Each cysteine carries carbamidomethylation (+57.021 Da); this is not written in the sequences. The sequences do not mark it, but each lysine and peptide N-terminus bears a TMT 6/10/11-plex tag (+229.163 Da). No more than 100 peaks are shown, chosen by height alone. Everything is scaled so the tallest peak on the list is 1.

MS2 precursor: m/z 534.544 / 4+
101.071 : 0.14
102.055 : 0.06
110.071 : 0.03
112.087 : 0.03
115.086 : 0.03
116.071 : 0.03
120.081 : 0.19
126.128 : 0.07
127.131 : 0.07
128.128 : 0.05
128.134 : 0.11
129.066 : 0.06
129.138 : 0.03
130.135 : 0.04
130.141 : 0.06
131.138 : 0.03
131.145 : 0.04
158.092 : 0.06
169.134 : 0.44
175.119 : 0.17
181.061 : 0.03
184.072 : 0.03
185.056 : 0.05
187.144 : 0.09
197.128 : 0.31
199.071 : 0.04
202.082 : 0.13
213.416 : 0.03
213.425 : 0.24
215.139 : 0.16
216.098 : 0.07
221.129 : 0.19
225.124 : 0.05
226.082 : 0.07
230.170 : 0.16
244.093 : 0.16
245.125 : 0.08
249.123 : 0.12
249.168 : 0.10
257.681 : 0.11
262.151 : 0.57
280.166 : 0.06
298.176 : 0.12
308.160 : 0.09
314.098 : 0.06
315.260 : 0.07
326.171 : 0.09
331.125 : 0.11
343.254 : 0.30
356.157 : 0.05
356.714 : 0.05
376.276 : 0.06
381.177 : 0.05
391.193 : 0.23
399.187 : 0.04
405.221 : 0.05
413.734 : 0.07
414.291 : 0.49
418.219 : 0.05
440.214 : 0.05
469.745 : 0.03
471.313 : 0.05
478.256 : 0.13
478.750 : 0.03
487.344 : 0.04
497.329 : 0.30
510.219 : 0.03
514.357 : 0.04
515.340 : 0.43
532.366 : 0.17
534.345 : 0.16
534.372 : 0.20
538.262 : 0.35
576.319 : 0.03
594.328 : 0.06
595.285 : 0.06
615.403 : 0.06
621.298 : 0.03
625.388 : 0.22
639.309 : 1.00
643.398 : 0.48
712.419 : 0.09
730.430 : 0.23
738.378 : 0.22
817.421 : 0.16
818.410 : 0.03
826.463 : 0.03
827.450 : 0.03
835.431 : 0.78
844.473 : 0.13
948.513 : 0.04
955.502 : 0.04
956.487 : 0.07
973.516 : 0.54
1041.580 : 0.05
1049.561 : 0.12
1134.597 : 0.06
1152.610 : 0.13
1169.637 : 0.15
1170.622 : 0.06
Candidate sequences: {"LATQSNEITIPVTFESR": "almost certain"}
PTMs: only the fixed ones; Molecular formula: C91[13C]4H156N23[15N]O31; Calculated mass: 2134.1473 Da; Intensity explained: 80%; Bonds covered: 16 of 16; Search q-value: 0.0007; Protein match: Heat shock protein beta-1 (HSPB1, P04792); Position in protein: 172-188; Protein's organism: Homo sapiens; Stretches of unproven order: none
Peak annotations:
- Q immonium, 101.071
- E immonium, 102.055
- R-17 immonium, 112.087
- F immonium, 120.081
- reporter ion, 126.128
- reporter ion, 127.131
- reporter ion, 128.128
- reporter ion, 128.134
- reporter ion, 129.138
- reporter ion, 130.135
- reporter ion, 130.141
- reporter ion, 131.138
- reporter ion, 131.145
- y1-17, 158.092
- PV-28 internal, 169.134
- y1, 175.119
- SN-18 internal, 184.072
- IT-28 internal, 187.144
- PV internal, 197.128
- SN internal, 202.082
- IT internal, 215.139
- QS internal, 216.098
- TF-28 internal, 221.129
- NE-18 internal, 226.082
- intact tag, 230.170
- NE internal, 244.093
- y2-17, 245.125
- TF internal, 249.123
- y2, 262.151
- PVT-18 internal, 280.166
- PVT internal, 298.176
- a1, 315.260
- SNE internal, 331.125
- b1, 343.254
- y3, 391.193
- b2, 414.291
- y7^2, 418.219
- a3, 487.344
- b3-18, 497.329
- b3, 515.340
- y4, 538.262
- a4, 615.403
- y5-18, 621.298
- b4-18, 625.388
- y5, 639.309
- b4, 643.398
- b5-18, 712.419
- b5, 730.430
- y6, 738.378
- y7-18, 817.421
- y7-17, 818.410
- b6-18, 826.463
- b6-17, 827.450
- y7, 835.431
- b6, 844.473
- y8, 948.513
- b7-18, 955.502
- b7-17, 956.487
- b7, 973.516
- y9, 1049.561
- b9-18, 1169.637
- b9-17, 1170.622

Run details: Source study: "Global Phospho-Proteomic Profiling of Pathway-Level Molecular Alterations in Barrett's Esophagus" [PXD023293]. Biological source: Homo sapiens. Sample details: material: esophageal biopsy; multiplexed: Barrett's esophagus, paired adjacent normal and non-Barrett's control biopsies. The protease used was trypsin. Spectra from Q Exactive HF-X. Fragments with a clear isotope pattern were recalculated as singly charged ions.